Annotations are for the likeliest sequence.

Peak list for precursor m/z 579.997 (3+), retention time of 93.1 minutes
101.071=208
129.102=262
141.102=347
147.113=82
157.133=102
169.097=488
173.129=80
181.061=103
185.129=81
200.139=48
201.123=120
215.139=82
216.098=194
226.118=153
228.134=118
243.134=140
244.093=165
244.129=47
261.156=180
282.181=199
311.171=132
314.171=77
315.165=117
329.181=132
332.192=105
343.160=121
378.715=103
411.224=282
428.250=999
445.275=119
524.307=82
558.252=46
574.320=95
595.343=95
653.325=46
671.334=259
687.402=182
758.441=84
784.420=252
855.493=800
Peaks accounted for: 147.113 (y(1)) | 261.156 (y(2)) | 332.192 (y(3)) | 445.275 (y(4)) | 574.320 (y(5)) | 687.402 (y(6)) | 758.441 (y(7)) | 855.493 (y(8)) | 201.123 (b(2)) | 329.181 (b(3)) | 428.250 (b(4)) | 671.334 (b(6)) | 784.420 (b(7)) | 129.102 (y(1)-H2O) | 244.129 (y(2)-NH3) | 315.165 (y(3)-NH3) | 311.171 (b(3)-H2O) | 411.224 (b(4)-NH3) | 653.325 (b(6)-H2O) | 173.129 (a(2)) | 141.102 (internal PA-CO) | 157.133 (internal AL-CO) | 169.097 (internal PA) | 185.129 (internal AL) | 200.139 (internal QV-CO) | 215.139 (internal LE-CO) | 216.098 (internal SQ) | 228.134 (internal QV) | 243.134 (internal LE) | 244.093 (internal QD) | 282.181 (internal PAL) | 314.171 (internal ALE) | 343.160 (internal VQD) | 524.307 (internal PALEL) | 595.343 (internal PALELA) | 101.071 (imm(Q))
Sequence: ISQVQDIVPALELANK
Confidence: 0.99
Modified residues: none
Backbone bonds with an ion: 13 of 15

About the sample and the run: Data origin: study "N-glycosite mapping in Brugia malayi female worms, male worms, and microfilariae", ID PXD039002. The material is from Brugia malayi. The peptides result from digestion with trypsin. These are HCD spectra acquired on Q Exactive.